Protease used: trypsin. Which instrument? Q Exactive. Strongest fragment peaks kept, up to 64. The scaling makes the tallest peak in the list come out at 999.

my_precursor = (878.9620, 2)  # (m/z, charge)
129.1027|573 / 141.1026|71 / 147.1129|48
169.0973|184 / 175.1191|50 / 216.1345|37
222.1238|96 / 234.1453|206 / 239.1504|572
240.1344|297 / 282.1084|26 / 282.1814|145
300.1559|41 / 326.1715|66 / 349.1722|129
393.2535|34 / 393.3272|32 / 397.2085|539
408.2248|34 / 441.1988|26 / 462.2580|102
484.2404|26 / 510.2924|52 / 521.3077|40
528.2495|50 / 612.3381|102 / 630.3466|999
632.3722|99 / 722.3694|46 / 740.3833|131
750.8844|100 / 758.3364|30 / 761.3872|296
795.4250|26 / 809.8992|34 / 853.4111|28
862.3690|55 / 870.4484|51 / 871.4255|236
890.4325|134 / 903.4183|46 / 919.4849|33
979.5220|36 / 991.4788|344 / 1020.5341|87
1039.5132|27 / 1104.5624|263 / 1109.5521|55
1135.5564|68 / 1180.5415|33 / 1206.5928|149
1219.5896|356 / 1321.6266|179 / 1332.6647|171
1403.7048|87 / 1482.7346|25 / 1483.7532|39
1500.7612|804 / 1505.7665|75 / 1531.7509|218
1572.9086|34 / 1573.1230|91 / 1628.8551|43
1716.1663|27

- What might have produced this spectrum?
  QKPALDLTEMPALDSK [firm]

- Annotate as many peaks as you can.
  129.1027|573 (y1-H2O) / 141.1026|71 (internal-PA-CO) / 147.1129|48 (y1)
169.0973|184 (internal-PA) / 175.1191|50 (none) / 216.1345|37 (y2-H2O)
222.1238|96 (none) / 234.1453|206 (y2) / 239.1504|572 (b2-H2O)
240.1344|297 (b2-NH3) / 282.1084|26 (none) / 282.1814|145 (internal-PAL)
300.1559|41 (internal-ALD) / 326.1715|66 (none) / 349.1722|129 (y3)
393.2535|34 (none) / 393.3272|32 (none) / 397.2085|539 (internal-PALD)
408.2248|34 (b4-NH3) / 441.1988|26 (none) / 462.2580|102 (y4)
484.2404|26 (internal-PALDS) / 510.2924|52 (internal-PALDL) / 521.3077|40 (b5-NH3)
528.2495|50 (none) / 612.3381|102 (y6-H2O) / 630.3466|999 (y6)
632.3722|99 (none) / 722.3694|46 (none) / 740.3833|131 (none)
750.8844|100 (y14++) / 758.3364|30 (none) / 761.3872|296 (y7)
795.4250|26 (none) / 809.8992|34 (none) / 853.4111|28 (none)
862.3690|55 (none) / 870.4484|51 (prec-NH3++) / 871.4255|236 (none)
890.4325|134 (y8) / 903.4183|46 (none) / 919.4849|33 (none)
979.5220|36 (none) / 991.4788|344 (y9) / 1020.5341|87 (none)
1039.5132|27 (none) / 1104.5624|263 (y10) / 1109.5521|55 (none)
1135.5564|68 (none) / 1180.5415|33 (none) / 1206.5928|149 (none)
1219.5896|356 (y11) / 1321.6266|179 (none) / 1332.6647|171 (y12)
1403.7048|87 (y13) / 1482.7346|25 (none) / 1483.7532|39 (none)
1500.7612|804 (y14) / 1505.7665|75 (b14-H2O) / 1531.7509|218 (none)
1572.9086|34 (none) / 1573.1230|91 (none) / 1628.8551|43 (y15)
1716.1663|27 (none)